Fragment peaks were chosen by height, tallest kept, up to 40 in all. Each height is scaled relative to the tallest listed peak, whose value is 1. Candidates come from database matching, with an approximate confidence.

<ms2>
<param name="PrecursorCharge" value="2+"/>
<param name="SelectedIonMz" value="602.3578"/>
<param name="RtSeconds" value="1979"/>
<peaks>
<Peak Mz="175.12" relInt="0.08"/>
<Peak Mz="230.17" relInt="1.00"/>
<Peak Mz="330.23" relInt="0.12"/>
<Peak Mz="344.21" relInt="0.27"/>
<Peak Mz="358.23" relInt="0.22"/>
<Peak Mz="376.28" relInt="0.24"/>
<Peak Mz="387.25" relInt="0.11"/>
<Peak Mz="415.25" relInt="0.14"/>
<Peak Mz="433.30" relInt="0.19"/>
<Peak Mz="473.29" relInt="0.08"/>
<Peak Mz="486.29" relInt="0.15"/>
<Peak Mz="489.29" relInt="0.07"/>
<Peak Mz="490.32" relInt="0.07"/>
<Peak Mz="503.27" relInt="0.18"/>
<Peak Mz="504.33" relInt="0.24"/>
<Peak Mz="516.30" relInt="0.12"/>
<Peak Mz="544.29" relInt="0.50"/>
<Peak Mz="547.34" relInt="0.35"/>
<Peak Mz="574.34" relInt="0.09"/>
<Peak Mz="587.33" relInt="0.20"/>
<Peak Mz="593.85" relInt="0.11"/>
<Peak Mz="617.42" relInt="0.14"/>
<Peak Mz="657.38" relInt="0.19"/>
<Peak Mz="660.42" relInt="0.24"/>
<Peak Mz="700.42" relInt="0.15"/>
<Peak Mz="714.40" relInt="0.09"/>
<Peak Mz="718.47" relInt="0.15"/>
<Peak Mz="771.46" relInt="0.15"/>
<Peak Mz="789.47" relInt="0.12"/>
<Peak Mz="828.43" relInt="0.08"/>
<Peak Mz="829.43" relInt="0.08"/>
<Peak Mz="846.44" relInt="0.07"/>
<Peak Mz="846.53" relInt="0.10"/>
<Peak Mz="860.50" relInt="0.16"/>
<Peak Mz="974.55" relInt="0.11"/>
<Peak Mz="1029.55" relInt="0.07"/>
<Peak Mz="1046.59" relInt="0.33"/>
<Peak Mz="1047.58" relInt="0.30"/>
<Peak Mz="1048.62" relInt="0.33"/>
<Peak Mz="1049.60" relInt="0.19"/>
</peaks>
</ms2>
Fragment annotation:
| m/z | ion |
|---|---|
| 376.28 | y1 |
| 490.32 | y2 |
| 547.34 | y3 |
| 660.42 | y4 |
| 789.47 | y5 |
| 860.50 | y6 |
| 344.21 | b1 |
| 415.25 | b2 |
| 544.29 | b3 |
| 657.38 | b4 |
| 714.40 | b5 |
| 828.43 | b6 |
| 473.29 | y2-17 |
| 771.46 | y5-18 |
| 387.25 | a2 |
| 516.30 | a3 |
| 593.85 | parent-17^2 |
| 230.17 | intact tag |
Proposed peptide: (+229.16)-NAEIGNK(+229.16), 0.99
Modified residues: a TMT 6/10/11-plex tag on the N-terminus and a TMT 6/10/11-plex tag on K7
Molecular formula: C46[13C]8H92N12[15N]2O16
Calculated mass: 1202.7025 Da
Explained intensity: 53%
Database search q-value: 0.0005
Precursor neutral mass: 1202.701 Da

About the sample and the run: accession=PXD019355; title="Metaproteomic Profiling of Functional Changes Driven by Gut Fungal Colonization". The origin of the sample is Mus musculus. Sample conditions: material: jejunal tissue. Proteins were subjected to digestion with trypsin. These are HCD spectra acquired on Orbitrap Fusion Lumos.